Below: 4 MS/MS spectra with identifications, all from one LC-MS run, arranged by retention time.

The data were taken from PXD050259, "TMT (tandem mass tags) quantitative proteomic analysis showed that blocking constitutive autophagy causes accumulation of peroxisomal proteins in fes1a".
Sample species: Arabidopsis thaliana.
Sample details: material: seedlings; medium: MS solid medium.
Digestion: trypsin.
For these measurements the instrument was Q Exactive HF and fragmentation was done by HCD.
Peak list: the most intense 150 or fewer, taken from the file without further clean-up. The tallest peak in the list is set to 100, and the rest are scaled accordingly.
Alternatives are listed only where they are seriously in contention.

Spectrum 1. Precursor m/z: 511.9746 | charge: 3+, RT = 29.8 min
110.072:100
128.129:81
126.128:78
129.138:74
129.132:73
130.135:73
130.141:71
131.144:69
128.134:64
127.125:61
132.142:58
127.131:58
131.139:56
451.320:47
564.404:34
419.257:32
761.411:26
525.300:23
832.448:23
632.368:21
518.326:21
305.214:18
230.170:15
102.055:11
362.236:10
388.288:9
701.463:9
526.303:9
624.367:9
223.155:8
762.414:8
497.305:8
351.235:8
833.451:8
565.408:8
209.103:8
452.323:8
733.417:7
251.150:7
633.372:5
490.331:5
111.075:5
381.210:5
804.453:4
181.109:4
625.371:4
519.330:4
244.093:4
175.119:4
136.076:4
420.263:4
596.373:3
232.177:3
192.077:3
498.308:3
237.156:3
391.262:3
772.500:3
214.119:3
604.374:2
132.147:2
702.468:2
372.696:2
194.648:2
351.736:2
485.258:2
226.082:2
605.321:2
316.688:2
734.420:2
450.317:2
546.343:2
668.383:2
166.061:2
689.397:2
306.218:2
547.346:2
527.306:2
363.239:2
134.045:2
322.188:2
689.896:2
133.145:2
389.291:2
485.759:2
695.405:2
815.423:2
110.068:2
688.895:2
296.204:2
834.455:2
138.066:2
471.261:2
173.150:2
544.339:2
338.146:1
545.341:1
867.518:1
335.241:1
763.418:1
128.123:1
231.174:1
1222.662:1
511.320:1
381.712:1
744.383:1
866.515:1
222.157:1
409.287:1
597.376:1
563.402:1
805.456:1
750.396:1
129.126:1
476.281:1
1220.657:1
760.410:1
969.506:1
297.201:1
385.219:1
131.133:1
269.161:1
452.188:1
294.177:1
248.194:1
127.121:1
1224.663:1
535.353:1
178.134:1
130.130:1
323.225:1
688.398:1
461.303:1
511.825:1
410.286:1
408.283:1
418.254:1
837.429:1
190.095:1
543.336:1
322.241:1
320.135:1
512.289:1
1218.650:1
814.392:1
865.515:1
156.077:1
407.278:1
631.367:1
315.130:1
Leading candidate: [TMTpro]-NVNEAHLK[TMTpro] picked at isotope +1 (secure, 99%)
Molecular formula: C55[13C]14H115N15[15N]4O19
Calculated monoisotopic mass: 1531.8968 Da
Bond coverage: 7 of 7
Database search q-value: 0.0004
Precursor neutral mass: 1532.902 Da (M+1 peak)
Peak assignments: 110.072 (imm H), 128.129 (reporter ion), 126.128 (reporter ion), 129.138 (reporter ion), 129.132 (reporter ion), 130.135 (reporter ion), 130.141 (reporter ion), 131.144 (reporter ion), 128.134 (reporter ion), 127.125 (reporter ion), 132.142 (reporter ion), 127.131 (reporter ion), 131.139 (reporter ion), 451.320 (y1), 564.404 (y2), 419.257 (b1), 761.411 (b4), 832.448 (b5), 632.368 (b3), 518.326 (b2), 305.214 (cleaved tag), 102.055 (imm E), 701.463 (y3), 223.155 (int(HL-CO)), 762.414 (b4 isotope), 351.235 (y3++), 833.451 (b5 isotope), 565.408 (y2 isotope), 209.103 (int(AH)), 452.323 (y1 isotope), 733.417 (a4), 251.150 (int(HL)), 633.372 (b3 isotope), 490.331 (a2), 111.075 (imm H isotope), 804.453 (a5), 181.109 (int(AH-CO)), 519.330 (b2 isotope), 244.093 (int(NE)), 420.263 (b1 isotope), 391.262 (a1), 772.500 (y4), 214.119 (int(VN)), 604.374 (a3), 132.147 (reporter ion), 702.468 (y3 isotope), 351.736 (y3++ isotope), 485.258 (b6++), 226.082 (int(NE-H2O)), 734.420 (a4 isotope), 306.218 (cleaved tag isotope), 322.188 (int(AHL)), 133.145 (reporter ion), 485.759 (b6++ isotope), 815.423 (b5-NH3), 834.455 (b5 2nd isotope), 338.146 (int(EAH)), 763.418 (b4 2nd isotope), 128.123 (reporter ion), 744.383 (b4-NH3), 805.456 (a5 isotope), 129.126 (reporter ion), 969.506 (b6), 131.133 (reporter ion), 452.188 (int(NEAH)), 127.121 (reporter ion), 130.130 (reporter ion), 320.135 (int(EAH-H2O)), 315.130 (int(NEA))

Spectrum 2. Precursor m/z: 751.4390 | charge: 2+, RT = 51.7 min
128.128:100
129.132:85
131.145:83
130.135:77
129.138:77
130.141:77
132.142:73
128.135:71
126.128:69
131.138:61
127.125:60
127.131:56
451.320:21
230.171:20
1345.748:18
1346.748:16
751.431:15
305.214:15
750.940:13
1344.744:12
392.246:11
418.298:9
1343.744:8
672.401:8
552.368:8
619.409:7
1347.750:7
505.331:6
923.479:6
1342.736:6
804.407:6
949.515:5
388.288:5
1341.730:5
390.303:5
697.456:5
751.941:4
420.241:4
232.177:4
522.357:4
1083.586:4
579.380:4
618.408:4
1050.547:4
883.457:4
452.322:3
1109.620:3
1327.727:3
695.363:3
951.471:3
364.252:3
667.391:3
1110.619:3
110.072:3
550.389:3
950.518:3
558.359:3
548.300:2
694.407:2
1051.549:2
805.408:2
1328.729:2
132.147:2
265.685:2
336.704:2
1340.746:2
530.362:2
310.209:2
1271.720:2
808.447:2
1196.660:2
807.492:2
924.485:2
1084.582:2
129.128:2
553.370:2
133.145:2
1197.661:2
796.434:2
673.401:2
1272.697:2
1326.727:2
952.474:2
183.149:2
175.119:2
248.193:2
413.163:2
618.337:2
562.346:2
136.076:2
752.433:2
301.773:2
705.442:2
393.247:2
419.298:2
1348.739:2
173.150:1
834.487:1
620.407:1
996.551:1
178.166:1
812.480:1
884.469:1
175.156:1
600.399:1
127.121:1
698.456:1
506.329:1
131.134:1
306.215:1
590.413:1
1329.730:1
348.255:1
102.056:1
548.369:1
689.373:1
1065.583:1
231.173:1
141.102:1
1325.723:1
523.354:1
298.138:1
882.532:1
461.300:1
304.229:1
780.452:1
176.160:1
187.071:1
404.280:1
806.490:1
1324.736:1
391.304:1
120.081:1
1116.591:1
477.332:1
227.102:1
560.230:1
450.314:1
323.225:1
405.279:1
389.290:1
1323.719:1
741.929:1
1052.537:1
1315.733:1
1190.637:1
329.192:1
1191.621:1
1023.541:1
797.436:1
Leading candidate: [TMTpro]-LSLSEDTK[TMTpro] picked at isotope +1 (secure, 99%)
Molecular formula: C53[13C]14H115N11[15N]4O22
Calculated monoisotopic mass: 1499.8692 Da
Bond coverage: 7 of 7
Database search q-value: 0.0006
Precursor neutral mass: 1500.863 Da (M+1 peak)
Peak assignments: 128.128 (reporter ion), 129.132 (reporter ion), 131.145 (reporter ion), 130.135 (reporter ion), 129.138 (reporter ion), 130.141 (reporter ion), 132.142 (reporter ion), 128.135 (reporter ion), 126.128 (reporter ion), 131.138 (reporter ion), 127.125 (reporter ion), 127.131 (reporter ion), 451.320 (y1), 305.214 (cleaved tag), 750.940 (precursor++), 418.298 (b1), 552.368 (y2), 619.409 (b3 isotope), 505.331 (b2), 949.515 (b6), 390.303 (a1), 1083.586 (y7), 618.408 (b3), 1050.547 (b7), 883.457 (y5), 452.322 (y1 isotope), 667.391 (y3), 950.518 (b6 isotope), 1051.549 (b7 isotope), 132.147 (reporter ion), 807.492 (a5 isotope), 1084.582 (y7 isotope), 129.128 (reporter ion), 553.370 (y2 isotope), 133.145 (reporter ion), 796.434 (y4), 705.442 (b4), 419.298 (b1 isotope), 834.487 (b5), 620.407 (b3 2nd isotope), 996.551 (y6), 600.399 (b3-H2O), 127.121 (reporter ion), 131.134 (reporter ion), 306.215 (cleaved tag isotope), 590.413 (a3), 102.056 (imm E), 1065.583 (y7-H2O), 806.490 (a5), 391.304 (a1 isotope), 477.332 (a2), 741.929 (precursor-H2O++), 797.436 (y4 isotope)

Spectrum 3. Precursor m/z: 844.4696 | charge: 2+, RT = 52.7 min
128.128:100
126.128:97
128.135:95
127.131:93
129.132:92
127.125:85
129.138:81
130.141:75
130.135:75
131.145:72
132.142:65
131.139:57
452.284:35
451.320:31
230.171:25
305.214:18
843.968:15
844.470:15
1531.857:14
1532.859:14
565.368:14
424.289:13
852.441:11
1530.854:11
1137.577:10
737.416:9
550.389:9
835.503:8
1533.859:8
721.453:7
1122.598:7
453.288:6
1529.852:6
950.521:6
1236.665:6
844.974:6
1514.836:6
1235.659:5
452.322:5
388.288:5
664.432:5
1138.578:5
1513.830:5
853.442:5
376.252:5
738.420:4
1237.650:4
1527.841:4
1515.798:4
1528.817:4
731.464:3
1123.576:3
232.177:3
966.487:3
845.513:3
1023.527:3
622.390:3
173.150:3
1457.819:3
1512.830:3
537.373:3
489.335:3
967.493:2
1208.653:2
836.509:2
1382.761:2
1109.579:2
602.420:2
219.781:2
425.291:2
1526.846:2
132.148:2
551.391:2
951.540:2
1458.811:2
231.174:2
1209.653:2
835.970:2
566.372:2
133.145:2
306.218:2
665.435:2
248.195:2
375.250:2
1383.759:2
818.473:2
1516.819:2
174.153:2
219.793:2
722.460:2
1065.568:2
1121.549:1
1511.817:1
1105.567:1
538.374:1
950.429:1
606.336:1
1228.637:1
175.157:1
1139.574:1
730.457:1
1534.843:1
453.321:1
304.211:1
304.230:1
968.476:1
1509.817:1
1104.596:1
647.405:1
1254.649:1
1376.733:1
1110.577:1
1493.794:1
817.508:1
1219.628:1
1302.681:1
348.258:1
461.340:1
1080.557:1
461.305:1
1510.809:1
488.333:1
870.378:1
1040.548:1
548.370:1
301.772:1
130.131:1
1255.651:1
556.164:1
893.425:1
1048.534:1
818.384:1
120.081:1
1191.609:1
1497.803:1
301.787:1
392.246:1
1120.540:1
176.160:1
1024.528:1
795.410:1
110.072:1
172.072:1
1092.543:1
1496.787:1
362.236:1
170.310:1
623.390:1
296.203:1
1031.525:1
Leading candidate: [TMTpro]-FIGDDNGNVK[TMTpro] picked at isotope +1 (secure, 99%)
Molecular formula: C62[13C]14H121N15[15N]4O23
Calculated monoisotopic mass: 1685.9234 Da
Bond coverage: 9 of 9
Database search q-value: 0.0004
Precursor neutral mass: 1686.925 Da (M+1 peak)
Peak assignments: 128.128 (reporter ion), 126.128 (reporter ion), 128.135 (reporter ion), 127.131 (reporter ion), 129.132 (reporter ion), 127.125 (reporter ion), 129.138 (reporter ion), 130.141 (reporter ion), 130.135 (reporter ion), 131.145 (reporter ion), 132.142 (reporter ion), 131.139 (reporter ion), 452.284 (b1), 451.320 (y1), 305.214 (cleaved tag), 843.968 (precursor++), 844.470 (precursor++ isotope), 565.368 (b2), 424.289 (a1), 852.441 (b5), 737.416 (b4), 550.389 (y2), 835.503 (y5), 721.453 (y4), 453.288 (b1 isotope), 950.521 (y6), 1236.665 (y9 isotope), 844.974 (precursor++ 2nd isotope), 1235.659 (y9), 452.322 (y1 isotope), 664.432 (y3), 853.442 (b5 isotope), 738.420 (b4 isotope), 966.487 (b6), 622.390 (b3), 537.373 (a2), 967.493 (b6 isotope), 836.509 (y5 isotope), 425.291 (a1 isotope), 132.148 (reporter ion), 551.391 (y2 isotope), 566.372 (b2 isotope), 133.145 (reporter ion), 306.218 (cleaved tag isotope), 665.435 (y3 isotope), 818.473 (y5-NH3), 722.460 (y4 isotope), 538.374 (a2 isotope), 453.321 (y1 2nd isotope), 647.405 (y3-NH3), 130.131 (reporter ion), 1048.534 (y7-NH3), 120.081 (imm F), 172.072 (int(NG)), 623.390 (b3 isotope)

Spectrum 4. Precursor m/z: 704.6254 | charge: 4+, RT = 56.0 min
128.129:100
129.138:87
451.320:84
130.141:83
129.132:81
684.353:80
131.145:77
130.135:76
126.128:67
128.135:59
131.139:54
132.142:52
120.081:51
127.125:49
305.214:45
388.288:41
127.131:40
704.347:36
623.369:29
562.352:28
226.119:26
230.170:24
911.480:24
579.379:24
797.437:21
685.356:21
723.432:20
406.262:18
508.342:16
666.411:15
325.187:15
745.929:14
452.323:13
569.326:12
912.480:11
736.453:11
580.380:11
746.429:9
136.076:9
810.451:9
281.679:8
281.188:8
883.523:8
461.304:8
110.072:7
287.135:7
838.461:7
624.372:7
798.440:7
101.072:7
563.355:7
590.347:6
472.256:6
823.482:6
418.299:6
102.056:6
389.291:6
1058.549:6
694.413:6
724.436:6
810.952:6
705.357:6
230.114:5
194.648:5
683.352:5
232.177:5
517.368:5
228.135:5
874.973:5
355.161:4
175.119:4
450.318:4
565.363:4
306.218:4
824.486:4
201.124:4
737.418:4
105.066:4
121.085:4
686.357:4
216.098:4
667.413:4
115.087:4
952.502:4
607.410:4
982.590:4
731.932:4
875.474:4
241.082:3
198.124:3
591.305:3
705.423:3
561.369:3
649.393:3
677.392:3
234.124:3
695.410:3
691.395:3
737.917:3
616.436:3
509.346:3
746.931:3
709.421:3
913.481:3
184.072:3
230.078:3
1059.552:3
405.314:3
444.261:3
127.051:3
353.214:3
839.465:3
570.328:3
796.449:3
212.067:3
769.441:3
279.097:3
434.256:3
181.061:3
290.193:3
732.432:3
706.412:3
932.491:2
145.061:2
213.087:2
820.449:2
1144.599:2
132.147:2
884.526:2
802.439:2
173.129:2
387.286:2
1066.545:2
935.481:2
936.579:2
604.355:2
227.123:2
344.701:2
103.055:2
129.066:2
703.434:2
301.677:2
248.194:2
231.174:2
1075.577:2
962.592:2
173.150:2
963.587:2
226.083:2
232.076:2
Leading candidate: [TMTpro]-TYDLNFK[TMTpro]EENNN[Deamidated]GSQK[TMTpro] picked at isotope +1 (probable, 85%); or something else (outside chance, 15%)
Molecular formula: C104[13C]21H195N25[15N]6O41
Calculated monoisotopic mass: 2813.4653 Da
Bond coverage: 15 of 15
Precursor neutral mass: 2814.472 Da (M+1 peak)
Peak assignments: 128.129 (reporter ion), 129.138 (reporter ion), 451.320 (y1), 130.141 (reporter ion), 129.132 (reporter ion), 684.353 (b3), 131.145 (reporter ion), 130.135 (reporter ion), 126.128 (reporter ion), 128.135 (reporter ion), 131.139 (reporter ion), 132.142 (reporter ion), 120.081 (imm F), 127.125 (reporter ion), 305.214 (cleaved tag), 127.131 (reporter ion), 562.352 (y2-NH3), 911.480 (b5), 579.379 (y2), 797.437 (b4), 685.356 (b3 isotope), 723.432 (y4), 406.262 (b1), 666.411 (y3), 745.929 (b7++), 452.323 (y1 isotope), 569.326 (b2), 912.480 (b5 isotope), 580.380 (int(FK[TMTpro])), 746.429 (b7++ isotope), 136.076 (imm Y), 810.451 (b8++), 281.679 (y2-NH3++), 838.461 (y5), 798.440 (b4 isotope), 101.072 (imm Q), 563.355 (y2-NH3 isotope), 102.056 (imm E), 1058.549 (b6), 724.436 (y4 isotope), 810.952 (b8++ isotope), 228.135 (int(LN)), 874.973 (b9++), 306.218 (cleaved tag isotope), 737.418 (b7-NH3++), 121.085 (imm F isotope), 686.357 (b3 2nd isotope), 216.098 (int(SQ)), 667.413 (y3 isotope), 952.502 (y6), 875.474 (b9++ isotope), 705.423 (y4-H2O), 561.369 (y2-H2O), 691.395 (int(K[TMTpro]EE)), 737.917 (b7-NH3++ isotope), 746.931 (b7++ 2nd isotope), 709.421 (int(FK[TMTpro]E)), 913.481 (b5 2nd isotope), 230.078 (int(NN[Deamidated])), 1059.552 (b6 isotope), 127.051 (int(GS-H2O)), 353.214 (y4-H2O++), 839.465 (y5 isotope), 570.328 (b2 isotope), 769.441 (a4), 279.097 (int(YD)), 290.193 (y2++), 706.412 (y4-NH3), 145.061 (int(GS)), 820.449 (y5-H2O), 132.147 (reporter ion), 1066.545 (y7), 935.481 (y6-NH3)